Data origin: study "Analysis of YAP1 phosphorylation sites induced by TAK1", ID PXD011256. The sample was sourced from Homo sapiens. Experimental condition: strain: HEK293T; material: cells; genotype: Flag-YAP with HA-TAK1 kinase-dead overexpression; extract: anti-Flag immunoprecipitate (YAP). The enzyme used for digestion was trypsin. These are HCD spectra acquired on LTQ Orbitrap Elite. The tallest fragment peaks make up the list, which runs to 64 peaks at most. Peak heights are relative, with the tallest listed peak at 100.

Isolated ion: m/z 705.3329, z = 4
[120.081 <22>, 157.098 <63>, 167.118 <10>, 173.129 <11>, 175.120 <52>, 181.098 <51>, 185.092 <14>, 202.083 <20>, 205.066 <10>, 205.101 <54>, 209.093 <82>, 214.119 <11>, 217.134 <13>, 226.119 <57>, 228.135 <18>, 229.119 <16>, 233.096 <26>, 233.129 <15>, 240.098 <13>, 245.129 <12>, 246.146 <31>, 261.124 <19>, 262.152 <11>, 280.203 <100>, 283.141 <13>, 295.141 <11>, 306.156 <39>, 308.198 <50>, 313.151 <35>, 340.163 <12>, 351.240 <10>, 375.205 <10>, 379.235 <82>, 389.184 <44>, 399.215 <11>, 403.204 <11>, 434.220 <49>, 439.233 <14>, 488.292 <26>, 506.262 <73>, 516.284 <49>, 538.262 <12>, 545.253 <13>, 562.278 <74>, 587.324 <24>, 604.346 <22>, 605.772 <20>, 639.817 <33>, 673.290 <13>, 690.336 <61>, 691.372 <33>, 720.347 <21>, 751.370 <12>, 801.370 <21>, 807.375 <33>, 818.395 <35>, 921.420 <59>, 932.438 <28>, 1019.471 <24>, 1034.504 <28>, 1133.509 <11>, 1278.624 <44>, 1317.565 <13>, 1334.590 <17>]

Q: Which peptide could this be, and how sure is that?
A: {"[-17.0265]-QPPPLAPQSPQGGVM[+15.9949]GGSNSNQQQQMR": "near certain, 99%"}

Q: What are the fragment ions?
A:
- 379.235: internal PPLA
- 209.093: b2
- 562.278: y4
- 690.336: y5
- 175.120: y1
- 181.098: a2
- 308.198: internal PPL
- 434.220: y3
- 516.284: b5
- 313.151: internal PQS
- 818.395: y6
- 932.438: y7
- 587.324: b6
- 1019.471: y8
- 604.346: internal PPLAPQ
- 801.370: y6-NH3
- 202.083: internal GGS
- 1334.590: y12
- 439.233: internal PQGGV
- 283.141: internal PQG
- 545.253: y4-NH3
- 1317.565: y12-NH3
- 340.163: internal PQGG
- 538.262: internal PQSPQ
- 1133.509: y9
- 295.141: internal PQS-H2O
- 214.119: internal GGV